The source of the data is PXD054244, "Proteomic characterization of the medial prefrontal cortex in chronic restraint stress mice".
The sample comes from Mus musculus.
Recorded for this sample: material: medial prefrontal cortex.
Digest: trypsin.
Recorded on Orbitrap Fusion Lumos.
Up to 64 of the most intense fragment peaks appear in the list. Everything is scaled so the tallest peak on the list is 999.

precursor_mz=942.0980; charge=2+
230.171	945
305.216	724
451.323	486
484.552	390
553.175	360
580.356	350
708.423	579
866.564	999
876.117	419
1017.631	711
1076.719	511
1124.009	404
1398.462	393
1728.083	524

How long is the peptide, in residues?
The peptide has 8 residues.

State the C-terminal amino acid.
Lysine (K)

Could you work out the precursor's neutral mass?
From (m/z − 1.00728) × 2 we get 1882.181 Da.

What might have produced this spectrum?
(tmtpro)-EK(tmtpro)PLVQEK(tmtpro) 99%

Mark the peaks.
305.22 [cleaved tag]; 451.32 [y1]; 708.42 [y3]; 866.56 [b2]; 1017.63 [y6]

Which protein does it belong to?
Zyxin (Zyx, Q62523), residues 313 to 320.

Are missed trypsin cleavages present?
Zero missed sites.

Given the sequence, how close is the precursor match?
Computed m/z 942.0927, giving +5.6 ppm error.

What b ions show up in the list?
b2.